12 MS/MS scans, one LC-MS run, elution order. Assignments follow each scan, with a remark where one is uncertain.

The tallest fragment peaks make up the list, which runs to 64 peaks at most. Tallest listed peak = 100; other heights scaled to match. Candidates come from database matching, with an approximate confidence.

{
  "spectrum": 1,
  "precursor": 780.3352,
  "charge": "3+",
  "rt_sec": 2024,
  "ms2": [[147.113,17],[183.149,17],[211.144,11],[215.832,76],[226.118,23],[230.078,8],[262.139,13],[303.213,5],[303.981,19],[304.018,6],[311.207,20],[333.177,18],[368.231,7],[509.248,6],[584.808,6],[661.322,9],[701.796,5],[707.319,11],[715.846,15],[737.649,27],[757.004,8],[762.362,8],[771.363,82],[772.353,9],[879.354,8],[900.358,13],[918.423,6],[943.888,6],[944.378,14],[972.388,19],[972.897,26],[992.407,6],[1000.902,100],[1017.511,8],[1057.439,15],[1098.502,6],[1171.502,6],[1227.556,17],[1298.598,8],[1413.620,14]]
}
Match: AGPLGGSSYEEEEDEEGGGGERK
Conf.: 90%
Modifications: none
Chemical formula: C94H143N27O43
Cleavages seen: 9 of 22
Stretches of unproven order: A1-G2, S8-D14, E15-E21
Annotated peaks:
m/z 1000.90: y19²⁺
m/z 771.36: y8-H2O
m/z 737.65: y21³⁺
m/z 972.90: y18²⁺ 13C
m/z 226.12: b3
m/z 972.39: y18²⁺
m/z 183.15: int(PL-CO)
m/z 147.11: y1
m/z 1057.44: y20²⁺
m/z 900.36: y16²⁺
m/z 211.14: int(PL)
m/z 772.35: b9-H2O
m/z 918.42: y9
m/z 943.89: y17²⁺
m/z 303.21: y2
m/z 701.80: y13-H2O²⁺

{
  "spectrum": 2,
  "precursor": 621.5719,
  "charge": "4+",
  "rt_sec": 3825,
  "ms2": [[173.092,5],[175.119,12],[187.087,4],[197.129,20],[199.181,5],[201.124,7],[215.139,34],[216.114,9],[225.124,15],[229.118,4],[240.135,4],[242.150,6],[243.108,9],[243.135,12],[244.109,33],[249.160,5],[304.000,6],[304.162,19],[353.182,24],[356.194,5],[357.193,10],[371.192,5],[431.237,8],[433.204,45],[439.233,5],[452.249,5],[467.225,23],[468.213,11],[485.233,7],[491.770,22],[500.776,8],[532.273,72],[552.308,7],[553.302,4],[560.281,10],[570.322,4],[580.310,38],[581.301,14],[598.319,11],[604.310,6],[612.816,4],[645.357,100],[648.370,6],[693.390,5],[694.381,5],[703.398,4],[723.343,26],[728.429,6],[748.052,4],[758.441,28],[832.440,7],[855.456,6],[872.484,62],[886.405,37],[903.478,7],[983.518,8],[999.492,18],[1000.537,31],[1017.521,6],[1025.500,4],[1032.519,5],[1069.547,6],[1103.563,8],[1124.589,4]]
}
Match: ELSAERPLNEQIAEAEADEIKK
Conf.: 90%
Modifications: none
Chemical formula: C105H175N29O40
Cleavages seen: 6 of 21
Stretches of unproven order: E1-L2, S3-I12, A17-K22
Annotated peaks:
m/z 215.14: a2
m/z 225.12: b2-H2O
m/z 243.14: b2
m/z 1103.56: y10
m/z 903.48: y8
m/z 832.44: y7
m/z 1032.52: y9
m/z 452.25: y8²⁺
m/z 703.40: y6
Further peaks fit a co-eluting peptide: GWLYYEAGQR, charge 2, m/z 621.80; its peaks: y1 175.12, b2 244.11, b3 357.19, y4 431.24, y5 560.28, y6 723.34, y7 886.41, y8 999.49

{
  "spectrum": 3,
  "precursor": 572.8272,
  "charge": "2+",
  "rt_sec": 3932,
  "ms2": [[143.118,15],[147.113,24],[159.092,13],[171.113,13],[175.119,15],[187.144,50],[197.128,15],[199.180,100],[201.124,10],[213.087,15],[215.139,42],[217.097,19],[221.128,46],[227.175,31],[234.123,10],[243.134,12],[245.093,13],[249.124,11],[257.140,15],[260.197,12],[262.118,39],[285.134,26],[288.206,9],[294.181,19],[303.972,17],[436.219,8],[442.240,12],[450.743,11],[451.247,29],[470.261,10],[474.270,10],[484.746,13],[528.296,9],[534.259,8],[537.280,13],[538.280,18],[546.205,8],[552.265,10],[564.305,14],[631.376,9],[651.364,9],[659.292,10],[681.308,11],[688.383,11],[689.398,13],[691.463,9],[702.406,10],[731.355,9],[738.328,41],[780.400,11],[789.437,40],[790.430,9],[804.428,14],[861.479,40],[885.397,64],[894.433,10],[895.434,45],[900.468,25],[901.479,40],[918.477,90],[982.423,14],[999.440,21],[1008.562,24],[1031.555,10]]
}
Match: LIESAEELIK
Conf.: 99%
Modifications: none
Chemical formula: C51H89N11O18
Cleavages seen: 7 of 9
Stretches of unproven order: E6-L8
Annotated peaks:
m/z 199.18: a2
m/z 918.48: y8
m/z 789.44: y7
m/z 227.18: b2
m/z 900.47: y8-H2O
m/z 147.11: y1
m/z 260.20: y2
m/z 450.74: y8-H2O²⁺
m/z 702.41: y6
m/z 1031.56: y9
m/z 631.38: y5
Further peaks fit a co-eluting peptide: FNFGEEEFK, charge 2, m/z 573.76; its peaks: b2 262.12, y2 294.18, y4 552.27, y5 681.31, y6 738.33, y7 885.40, y8 999.44

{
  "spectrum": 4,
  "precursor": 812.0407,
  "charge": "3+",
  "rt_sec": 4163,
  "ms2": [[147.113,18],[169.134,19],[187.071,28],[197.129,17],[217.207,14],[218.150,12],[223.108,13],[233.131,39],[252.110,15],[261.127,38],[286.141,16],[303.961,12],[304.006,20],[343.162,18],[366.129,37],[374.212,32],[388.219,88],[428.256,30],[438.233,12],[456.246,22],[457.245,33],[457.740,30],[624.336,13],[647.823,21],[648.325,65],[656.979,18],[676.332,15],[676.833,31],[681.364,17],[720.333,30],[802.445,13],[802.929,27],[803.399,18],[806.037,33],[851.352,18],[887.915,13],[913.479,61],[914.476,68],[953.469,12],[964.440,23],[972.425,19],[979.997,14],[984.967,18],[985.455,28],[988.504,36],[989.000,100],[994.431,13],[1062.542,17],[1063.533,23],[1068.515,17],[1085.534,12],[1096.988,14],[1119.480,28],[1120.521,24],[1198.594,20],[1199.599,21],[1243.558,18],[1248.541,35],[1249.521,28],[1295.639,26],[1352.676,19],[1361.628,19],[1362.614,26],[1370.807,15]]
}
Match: QLEDERNSLQEQLDEEMEAK
Conf.: 90%
Modifications: none
Chemical formula: C98H160N28O42S
Cleavages seen: 7 of 19
Stretches of unproven order: Q1-L2, E3-S8, Q10-Q12, D14-E18
Annotated peaks:
m/z 806.04: p-H2O³⁺
m/z 964.44: y8
m/z 972.43: b8
m/z 851.35: y7
m/z 147.11: y1
m/z 1068.52: b9-NH3
m/z 1096.99: y18²⁺
m/z 1085.53: b9
m/z 218.15: y2

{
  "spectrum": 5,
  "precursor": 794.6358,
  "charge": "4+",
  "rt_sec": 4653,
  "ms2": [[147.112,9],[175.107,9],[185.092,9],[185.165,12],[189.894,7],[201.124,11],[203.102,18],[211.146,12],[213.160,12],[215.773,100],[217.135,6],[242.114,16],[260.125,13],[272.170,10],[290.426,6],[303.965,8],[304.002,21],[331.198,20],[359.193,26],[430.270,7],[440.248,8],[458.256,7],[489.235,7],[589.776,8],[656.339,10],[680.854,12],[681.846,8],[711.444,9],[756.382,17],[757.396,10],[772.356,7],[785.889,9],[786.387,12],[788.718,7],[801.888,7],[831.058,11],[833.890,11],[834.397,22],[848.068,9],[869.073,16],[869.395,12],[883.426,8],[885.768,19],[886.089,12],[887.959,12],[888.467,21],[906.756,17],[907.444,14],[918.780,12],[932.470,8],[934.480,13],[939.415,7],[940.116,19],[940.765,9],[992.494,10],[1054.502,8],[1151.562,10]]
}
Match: TTGVVLDSGDGVTHAVPVYEGFAM(ox)PHSIM(ox)R
Conf.: 90%
Modifications: oxidation on M24 and oxidation on M29
Chemical formula: C138H215N37O45S2
Cleavages seen: 9 of 29
Stretches of unproven order: D7-A15, P17-E20, G21-M24, P25-R30
Annotated peaks:
m/z 359.19: b4
m/z 834.40: y14²⁺ 13C
m/z 331.20: a4
m/z 203.10: b2
m/z 906.76: y25³⁺
m/z 756.38: y6
m/z 242.11: b3-H2O
m/z 869.07: y24³⁺
m/z 260.13: b3
m/z 833.89: y14²⁺
m/z 175.11: a2
m/z 185.09: b2-H2O
m/z 440.25: b5-H2O
m/z 589.78: y10²⁺
m/z 883.43: y15²⁺
m/z 801.89: y14-CH4SO²⁺
m/z 458.26: b5
m/z 489.24: int(PVYE)

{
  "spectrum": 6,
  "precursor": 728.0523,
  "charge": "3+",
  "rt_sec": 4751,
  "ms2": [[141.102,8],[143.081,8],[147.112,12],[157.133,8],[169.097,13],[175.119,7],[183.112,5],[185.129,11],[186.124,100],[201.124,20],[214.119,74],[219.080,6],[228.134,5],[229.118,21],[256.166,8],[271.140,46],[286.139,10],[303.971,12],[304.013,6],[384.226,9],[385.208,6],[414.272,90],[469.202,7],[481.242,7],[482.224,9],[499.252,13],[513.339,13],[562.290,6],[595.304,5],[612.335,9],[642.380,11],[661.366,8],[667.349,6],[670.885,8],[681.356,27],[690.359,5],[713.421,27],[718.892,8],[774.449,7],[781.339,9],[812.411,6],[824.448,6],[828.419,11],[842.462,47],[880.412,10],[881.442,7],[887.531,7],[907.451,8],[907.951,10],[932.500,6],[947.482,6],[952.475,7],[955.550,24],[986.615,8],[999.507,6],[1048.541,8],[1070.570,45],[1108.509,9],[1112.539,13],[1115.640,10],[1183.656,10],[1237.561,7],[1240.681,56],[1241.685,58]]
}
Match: LAALSAHVTELEEDLDTARK
Conf.: 90%
Modifications: none
Chemical formula: C93H156N26O34
Cleavages seen: 8 of 19
Stretches of unproven order: S5-A6, H7-E10, L11-E12, E13-R19
Annotated peaks:
m/z 147.11: y1
m/z 828.42: y14²⁺
m/z 185.13: b2
m/z 907.95: y16²⁺ 13C
m/z 907.45: y16²⁺
m/z 256.17: b3
m/z 157.13: a2
m/z 947.48: y8
m/z 999.51: y18²⁺
m/z 690.36: y19³⁺
m/z 595.30: y10²⁺
Further peaks fit a co-eluting peptide: NVGLDIEAEVPAVK, charge 2, m/z 727.40; its peaks: b2 214.12, b3 271.14, b4 384.23, y4 414.27, b5 499.25, y5 513.34, b6 612.34, y6 642.38, y7 713.42, b8 812.41, y8 842.46, y9 955.55, y10 1070.57, y11 1183.66, y12 1240.68

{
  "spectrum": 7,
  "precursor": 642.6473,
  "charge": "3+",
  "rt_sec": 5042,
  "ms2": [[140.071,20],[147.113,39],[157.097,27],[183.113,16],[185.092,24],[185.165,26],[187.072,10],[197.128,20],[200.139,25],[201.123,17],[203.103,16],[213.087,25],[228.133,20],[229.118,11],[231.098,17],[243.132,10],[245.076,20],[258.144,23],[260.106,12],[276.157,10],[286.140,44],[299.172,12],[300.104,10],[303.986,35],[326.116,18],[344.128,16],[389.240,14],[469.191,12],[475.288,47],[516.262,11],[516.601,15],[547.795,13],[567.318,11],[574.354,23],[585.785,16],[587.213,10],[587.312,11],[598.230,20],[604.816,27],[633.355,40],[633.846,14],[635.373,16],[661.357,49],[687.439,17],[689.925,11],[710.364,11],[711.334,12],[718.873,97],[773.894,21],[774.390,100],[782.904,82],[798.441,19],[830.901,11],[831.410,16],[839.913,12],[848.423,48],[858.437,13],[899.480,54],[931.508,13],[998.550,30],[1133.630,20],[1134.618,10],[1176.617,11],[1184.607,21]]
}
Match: ETMQDLNDRLASYLEK
Conf.: 99%
Modifications: none
Chemical formula: C81H132N22O30S
Cleavages seen: 9 of 15
Stretches of unproven order: E1-T2, D8-Y13
Annotated peaks:
m/z 774.39: y13-NH3²⁺
m/z 718.87: y12²⁺
m/z 782.90: y13²⁺
m/z 661.36: y11²⁺
m/z 848.42: y14²⁺
m/z 147.11: y1
m/z 604.82: y10²⁺
m/z 213.09: b2-H2O
m/z 200.14: int(LN-CO)
m/z 258.14: y2-H2O
m/z 773.89: y13-H2O²⁺
m/z 228.13: int(LN)
m/z 201.12: int(DL-CO)
m/z 231.10: b2
m/z 344.13: b3-H2O
m/z 203.10: a2
m/z 389.24: y3
m/z 547.80: y9²⁺
m/z 260.11: int(MQ)
m/z 839.91: y14-NH3²⁺
m/z 229.12: int(DL)
m/z 243.13: int(LE)
m/z 276.16: y2
m/z 587.21: b5-H2O
Further peaks fit a co-eluting peptide: VGEVTYVELFK, charge 2, m/z 642.35; its peaks: b2 157.10, b3 286.14, y5 635.37, y6 798.44, y8 998.55

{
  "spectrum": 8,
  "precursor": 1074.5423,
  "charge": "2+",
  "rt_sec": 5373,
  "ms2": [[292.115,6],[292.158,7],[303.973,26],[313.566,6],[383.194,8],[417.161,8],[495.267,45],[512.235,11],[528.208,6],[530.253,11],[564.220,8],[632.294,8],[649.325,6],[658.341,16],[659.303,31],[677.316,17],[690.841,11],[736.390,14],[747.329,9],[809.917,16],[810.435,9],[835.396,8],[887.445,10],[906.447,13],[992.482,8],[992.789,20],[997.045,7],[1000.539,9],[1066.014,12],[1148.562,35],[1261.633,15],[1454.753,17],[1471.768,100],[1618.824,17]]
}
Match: LGTEEFPLINQTFYPNHK
Conf.: 90%
Modifications: none
Chemical formula: C100H146N24O29
Cleavages seen: 7 of 17
Stretches of unproven order: L1-E5, P7-L8, N10-Q11, T12-F13, P15-K18
Annotated peaks:
m/z 1471.77: y12
m/z 495.27: y4
m/z 1148.56: y9
m/z 659.30: b6-H2O
m/z 1618.82: y13
m/z 1454.75: y12-NH3
m/z 677.32: b6
m/z 809.92: y13²⁺
m/z 658.34: y5
m/z 1261.63: y10
m/z 736.39: y12²⁺
m/z 906.45: y7
m/z 1066.01: p-NH3²⁺
m/z 512.24: b5-H2O
m/z 530.25: b5
m/z 887.45: b8
m/z 1000.54: b9
m/z 992.48: b17-H2O²⁺
m/z 417.16: int(GTEE)
m/z 383.19: b4-H2O

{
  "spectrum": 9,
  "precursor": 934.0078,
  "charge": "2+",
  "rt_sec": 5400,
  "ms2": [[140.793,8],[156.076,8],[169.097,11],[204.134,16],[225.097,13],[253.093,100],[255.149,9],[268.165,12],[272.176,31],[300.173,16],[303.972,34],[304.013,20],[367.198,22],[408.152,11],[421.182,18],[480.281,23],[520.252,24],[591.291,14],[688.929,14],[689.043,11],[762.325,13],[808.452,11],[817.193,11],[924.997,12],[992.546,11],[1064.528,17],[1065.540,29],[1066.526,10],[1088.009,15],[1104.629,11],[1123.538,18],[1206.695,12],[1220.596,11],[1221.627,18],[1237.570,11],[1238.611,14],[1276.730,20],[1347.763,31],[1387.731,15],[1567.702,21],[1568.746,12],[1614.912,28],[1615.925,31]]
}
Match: DHPAVAATLNNLAVLYGK
Conf.: 90%
Modifications: none
Chemical formula: C84H135N23O25
Cleavages seen: 8 of 17
Stretches of unproven order: D1-H2, P3-A4, A7-T8, L9-V14, G17-K18
Annotated peaks:
m/z 253.09: b2
m/z 1347.76: y13
m/z 1615.93: y16 13C
m/z 1614.91: y16
m/z 520.25: b5
m/z 480.28: y4
m/z 367.20: y3
m/z 1276.73: y12
m/z 421.18: b4
m/z 204.13: y2
m/z 1387.73: b14
m/z 591.29: b6
m/z 225.10: a2
m/z 268.17: int(PAV)
m/z 925.00: p-H2O²⁺
m/z 169.10: int(PA)
m/z 1104.63: y10

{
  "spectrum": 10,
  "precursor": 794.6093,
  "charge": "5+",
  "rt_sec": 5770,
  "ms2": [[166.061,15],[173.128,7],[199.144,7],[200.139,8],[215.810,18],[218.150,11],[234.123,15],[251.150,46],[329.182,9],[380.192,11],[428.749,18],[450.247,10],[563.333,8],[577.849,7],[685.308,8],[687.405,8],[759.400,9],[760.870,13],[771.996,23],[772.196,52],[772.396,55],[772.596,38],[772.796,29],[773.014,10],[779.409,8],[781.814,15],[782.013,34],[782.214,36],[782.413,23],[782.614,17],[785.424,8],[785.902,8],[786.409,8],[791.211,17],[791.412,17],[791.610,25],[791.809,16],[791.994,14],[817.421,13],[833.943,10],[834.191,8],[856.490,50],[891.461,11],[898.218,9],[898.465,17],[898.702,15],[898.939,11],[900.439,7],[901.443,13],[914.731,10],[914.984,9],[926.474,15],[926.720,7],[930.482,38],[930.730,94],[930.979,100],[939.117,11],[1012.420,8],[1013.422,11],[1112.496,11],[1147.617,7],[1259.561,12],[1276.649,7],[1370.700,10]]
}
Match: IHEEEVRELQEQLAQQQVHVEM(ox)DVAKPDLTAALR
Conf.: 60%
Annotated peaks:
m/z 772.40: y33⁵⁺ 13C2
m/z 772.20: y33⁵⁺ 13C
m/z 856.49: y8
m/z 251.15: b2
m/z 772.60: y33⁵⁺ 13C3
m/z 782.21: p-CH4SO⁵⁺ 13C2
m/z 782.01: p-CH4SO⁵⁺ 13C
m/z 791.61: p-NH3⁵⁺ 13C2
m/z 772.00: y33⁵⁺
m/z 782.41: p-CH4SO⁵⁺ 13C3
m/z 428.75: y8²⁺
m/z 791.21: p-NH3⁵⁺
m/z 791.41: p-NH3⁵⁺ 13C
m/z 791.81: p-NH3⁵⁺ 13C3
m/z 781.81: p-CH4SO⁵⁺
m/z 817.42: b13²⁺
m/z 760.87: b12²⁺
m/z 380.19: b3
m/z 891.46: y16²⁺
m/z 939.12: b23³⁺
m/z 779.41: y21³⁺
m/z 577.85: y11²⁺

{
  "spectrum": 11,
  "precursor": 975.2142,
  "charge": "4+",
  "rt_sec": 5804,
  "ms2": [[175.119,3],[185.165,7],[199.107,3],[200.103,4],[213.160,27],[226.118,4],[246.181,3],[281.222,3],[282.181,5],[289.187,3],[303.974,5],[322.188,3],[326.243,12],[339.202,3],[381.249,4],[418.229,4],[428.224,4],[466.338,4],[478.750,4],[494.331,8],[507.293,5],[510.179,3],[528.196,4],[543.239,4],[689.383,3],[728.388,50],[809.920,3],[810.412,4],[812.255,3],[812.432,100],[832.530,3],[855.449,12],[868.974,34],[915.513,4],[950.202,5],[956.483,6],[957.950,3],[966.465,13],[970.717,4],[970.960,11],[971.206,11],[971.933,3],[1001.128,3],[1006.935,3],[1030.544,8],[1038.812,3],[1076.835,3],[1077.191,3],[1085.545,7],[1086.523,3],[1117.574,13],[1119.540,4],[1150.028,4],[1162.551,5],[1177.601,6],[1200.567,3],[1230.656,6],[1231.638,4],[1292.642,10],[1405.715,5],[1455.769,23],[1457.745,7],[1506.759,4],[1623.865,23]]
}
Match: TPSQEQLLAAAMAAARGEDEEEVSEAQETPDHAIFR
Conf.: 90%
Modifications: none
Chemical formula: C163H257N47O62S
Cleavages seen: 10 of 35
Stretches of unproven order: T1-P2, S3-E5, Q6-L7, A9-E22, V23-Q27, P30-I34
Annotated peaks:
m/z 855.45: y7
m/z 971.21: p-NH3⁴⁺ 13C
m/z 970.96: p-NH3⁴⁺
m/z 1085.55: y9
m/z 956.48: y8
m/z 1150.03: b22²⁺
m/z 478.75: y8²⁺
m/z 970.72: p-H2O⁴⁺
m/z 543.24: b5
m/z 428.22: y7²⁺
m/z 1001.13: y28³⁺
m/z 175.12: y1
m/z 199.11: b2
m/z 1038.81: y29³⁺
m/z 322.19: y2
Further peaks fit a co-eluting peptide: LVLPAPQISDAELQEVVK, charge 2, m/z 975.05; its peaks: b2 213.16, y2 246.18, b3 326.24, b5 494.33, b8 832.53, y8 915.51, y9 1030.54, y10 1117.57, y11 1230.66, y13 1455.77, y15 1623.87

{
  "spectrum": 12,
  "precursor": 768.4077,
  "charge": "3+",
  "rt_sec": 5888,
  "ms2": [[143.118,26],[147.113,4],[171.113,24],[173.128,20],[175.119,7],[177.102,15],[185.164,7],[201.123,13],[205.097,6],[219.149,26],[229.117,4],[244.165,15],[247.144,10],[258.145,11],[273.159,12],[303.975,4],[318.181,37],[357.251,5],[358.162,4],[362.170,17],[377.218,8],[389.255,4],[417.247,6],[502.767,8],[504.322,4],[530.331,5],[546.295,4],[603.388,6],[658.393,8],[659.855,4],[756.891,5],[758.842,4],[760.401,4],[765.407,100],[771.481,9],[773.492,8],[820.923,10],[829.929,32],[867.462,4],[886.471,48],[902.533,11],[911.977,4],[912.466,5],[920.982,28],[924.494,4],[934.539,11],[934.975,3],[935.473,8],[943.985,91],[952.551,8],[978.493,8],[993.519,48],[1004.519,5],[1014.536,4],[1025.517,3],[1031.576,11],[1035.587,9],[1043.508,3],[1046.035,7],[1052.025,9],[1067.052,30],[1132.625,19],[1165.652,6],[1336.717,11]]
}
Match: AVFVDLEPTVIDEIRNGPYR
Conf.: 90%
Modifications: none
Chemical formula: C104H163N27O32
Cleavages seen: 8 of 19
Stretches of unproven order: A1-V2, P8-D12, E13-Y19
Annotated peaks:
m/z 765.41: y13²⁺
m/z 943.99: y16²⁺
m/z 886.47: y15²⁺
m/z 993.52: y17²⁺
m/z 318.18: b3
m/z 829.93: y14²⁺
m/z 1067.05: y18²⁺
m/z 143.12: a2
m/z 219.15: int(VF-CO)
m/z 171.11: b2
m/z 362.17: int(FVD)
m/z 247.14: int(VF)
m/z 820.92: y14-H2O²⁺
m/z 502.77: y8²⁺
m/z 935.47: y16-NH3²⁺
m/z 175.12: y1
m/z 417.25: b4
m/z 1004.52: y8
m/z 756.89: y13-NH3²⁺
m/z 358.16: int(DLE)
m/z 229.12: int(DL)
m/z 389.26: a4
Further peaks fit a co-eluting peptide: SLGFTEEGIVFLPK, charge 2, m/z 768.92; its peaks: y1 147.11, b2 201.12, y2 244.17, b3 258.15, y3 357.25, y4 504.32, y5 603.39, y7 773.49, y8 902.53, y9 1031.58, y10 1132.63, y12 1336.72

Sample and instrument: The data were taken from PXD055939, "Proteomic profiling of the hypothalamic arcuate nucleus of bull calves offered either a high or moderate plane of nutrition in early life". This one is from Bos taurus. Sample details: material: hypothalamic arcuate nucleus. Peptides were produced with trypsin as the protease. Fragmentation was carried out by HCD, with Q Exactive HF as the instrument.